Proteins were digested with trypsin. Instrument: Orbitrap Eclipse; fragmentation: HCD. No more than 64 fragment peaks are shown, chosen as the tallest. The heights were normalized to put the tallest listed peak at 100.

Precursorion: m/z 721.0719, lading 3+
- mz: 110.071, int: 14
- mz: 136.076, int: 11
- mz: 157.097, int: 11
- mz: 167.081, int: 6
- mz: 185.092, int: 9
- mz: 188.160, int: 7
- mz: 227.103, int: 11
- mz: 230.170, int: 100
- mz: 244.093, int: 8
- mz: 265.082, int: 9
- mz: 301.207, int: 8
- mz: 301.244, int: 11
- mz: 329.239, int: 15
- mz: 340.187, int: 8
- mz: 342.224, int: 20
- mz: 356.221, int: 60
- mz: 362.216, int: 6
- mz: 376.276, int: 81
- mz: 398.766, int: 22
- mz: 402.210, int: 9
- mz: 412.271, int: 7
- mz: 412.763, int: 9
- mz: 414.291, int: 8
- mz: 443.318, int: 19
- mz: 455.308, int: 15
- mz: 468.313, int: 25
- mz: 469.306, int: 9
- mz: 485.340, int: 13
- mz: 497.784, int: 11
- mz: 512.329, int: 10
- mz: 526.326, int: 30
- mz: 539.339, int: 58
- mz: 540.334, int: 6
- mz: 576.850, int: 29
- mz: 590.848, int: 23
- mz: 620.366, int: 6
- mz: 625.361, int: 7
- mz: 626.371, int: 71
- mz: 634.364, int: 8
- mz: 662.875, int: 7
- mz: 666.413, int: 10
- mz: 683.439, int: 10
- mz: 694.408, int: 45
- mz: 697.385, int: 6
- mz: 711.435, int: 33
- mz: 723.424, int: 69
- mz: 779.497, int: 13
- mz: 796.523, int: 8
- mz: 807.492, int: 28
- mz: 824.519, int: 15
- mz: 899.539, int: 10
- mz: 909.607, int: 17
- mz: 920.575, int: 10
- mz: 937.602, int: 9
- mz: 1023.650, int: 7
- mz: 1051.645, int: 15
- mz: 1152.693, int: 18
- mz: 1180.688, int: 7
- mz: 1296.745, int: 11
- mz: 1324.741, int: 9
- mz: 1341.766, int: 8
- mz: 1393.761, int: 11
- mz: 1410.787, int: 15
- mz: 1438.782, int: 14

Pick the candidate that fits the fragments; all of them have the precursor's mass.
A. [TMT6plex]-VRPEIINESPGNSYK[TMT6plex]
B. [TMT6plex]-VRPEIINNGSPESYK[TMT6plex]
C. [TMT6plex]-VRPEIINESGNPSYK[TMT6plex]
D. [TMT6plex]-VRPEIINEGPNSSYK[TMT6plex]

Chosen: C ([TMT6plex]-VRPEIINESGNPSYK[TMT6plex]).

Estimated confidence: 99%
Peaks accounted for: {"whole tag": 230.170, "y1": 376.276, "y3": 626.371, "y4": 723.424, "b4++": 356.221, "y2": 539.339, "b4-NH3": 694.408, "b4": 711.435, "b7++": 526.326, "b5-NH3": 807.492, "b2-NH3": 468.313, "b8++": 590.848, "a8": 1152.693, "a6": 909.607, "b5": 824.519, "a11": 1410.787, "b1": 329.239, "b7": 1051.645, "b11": 1438.782, "b2": 485.340, "a10": 1296.745, "int. PE": 227.103, "a1": 301.244, "immonium Y": 136.076, "int. PS-CO": 157.097, "a4": 683.439, "b6-NH3": 920.575, "int. PS": 185.092, "b5++": 412.763, "b6": 937.602, "b10": 1324.741, "b6++": 469.306, "b9++": 634.364, "a5": 796.523, "int. NE": 244.093, "int. PEI": 340.187, "b8": 1180.688, "b10++": 662.875, "a7": 1023.650, "b9-H2O++": 625.361, "y4++": 362.216, "int. PS-H2O": 167.081}